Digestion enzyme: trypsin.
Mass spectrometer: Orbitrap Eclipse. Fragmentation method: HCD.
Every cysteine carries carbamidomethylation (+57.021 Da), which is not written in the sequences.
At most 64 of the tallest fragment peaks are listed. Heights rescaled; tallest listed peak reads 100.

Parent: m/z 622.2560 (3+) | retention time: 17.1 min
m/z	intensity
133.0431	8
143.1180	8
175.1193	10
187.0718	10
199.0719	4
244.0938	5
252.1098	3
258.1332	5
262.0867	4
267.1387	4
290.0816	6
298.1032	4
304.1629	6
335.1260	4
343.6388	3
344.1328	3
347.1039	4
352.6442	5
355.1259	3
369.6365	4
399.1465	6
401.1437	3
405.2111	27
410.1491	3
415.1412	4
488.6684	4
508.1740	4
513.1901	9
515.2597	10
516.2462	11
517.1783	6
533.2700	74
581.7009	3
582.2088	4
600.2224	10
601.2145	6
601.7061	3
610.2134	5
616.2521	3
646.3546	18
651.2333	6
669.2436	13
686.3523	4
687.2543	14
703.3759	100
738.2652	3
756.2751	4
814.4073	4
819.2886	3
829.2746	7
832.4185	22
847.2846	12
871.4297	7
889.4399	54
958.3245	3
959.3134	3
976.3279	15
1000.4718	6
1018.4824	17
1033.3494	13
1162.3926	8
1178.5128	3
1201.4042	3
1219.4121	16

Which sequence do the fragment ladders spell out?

The precursor, m/z 622.2560 with charge state 3+, has neutral mass 1863.746 Da.

Beginning at water plus a proton (19.018), read the y ions from the C-terminus:
y1 175.1193: +156.1015 = R
y2 304.1629: +129.0436 = E
y3 405.2111: +101.0482 = T
y4 533.2700: +128.0589 = Q
y5 646.3546: +113.0846 = L/I
y6 703.3759: +57.0213 = G
y7 832.4185: +129.0426 = E
y8 889.4399: +57.0214 = G
y9 1018.4824: +129.0425 = E
y10 1178.5128: +160.0304 = C(+57.02)
How far from the last y ion to MH+? 686.24 = unidentified residues

The b series goes from the N-terminus, and its starting value is a proton (1.007):
b2 262.0867: +261.0794 = maybe C(+57.02) + T, or M(+15.99) + N; order not shown
b3 399.1465: +137.0598 = H
b4 513.1901: +114.0436 = N
b5 600.2224: +87.0323 = S
b6 687.2543: +87.0319 = S
b7 847.2846: +160.0303 = C(+57.02)
b8 976.3279: +129.0433 = E
b9 1033.3494: +57.0215 = G
b10 1162.3926: +129.0432 = E
b11 1219.4121: +57.0195 = G

Sequence with mass gaps: [261.0794 Da]HNSSCEGEGLQTER. L = Leu or Ile.

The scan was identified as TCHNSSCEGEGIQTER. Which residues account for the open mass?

261.0794: TC(cam), 261.078 by calculation
Whole peptide: calculated 1863.748 Da, measured 1863.746.

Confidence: secure, 99%
Labelled peaks: 133.0431 Imm-C(cam); 175.1193 y1; 187.0718 int EG; 244.0938 int GEG; 252.1098 int HN; 258.1332 y4-H2O++; 262.0867 b2; 267.1387 y4++; 290.0816 int CE; 304.1629 y2; 335.1260 b6-H2O++; 344.1328 b6++; 347.1039 int CEG; 399.1465 b3; 405.2111 y3; 415.1412 b7-H2O++; 488.6684 b8++; 508.1740 b9-H2O++; 513.1901 b4; 515.2597 y4-H2O; 516.2462 y4-NH3; 517.1783 b9++; 533.2700 y4; 581.7009 b10++; 582.2088 b5-H2O; 600.2224 b5; 610.2134 b11++; 616.2521 precursor-H2O+++; 646.3546 y5; 669.2436 b6-H2O; 686.3523 y6-NH3; 687.2543 b6; 703.3759 y6; 814.4073 y7-H2O; 819.2886 a7; 829.2746 b7-H2O; 832.4185 y7; 847.2846 b7; 871.4297 y8-H2O; 889.4399 y8; 958.3245 b8-H2O; 976.3279 b8; 1000.4718 y9-H2O; 1018.4824 y9; 1033.3494 b9; 1162.3926 b10; 1178.5128 y10; 1201.4042 b11-H2O; 1219.4121 b11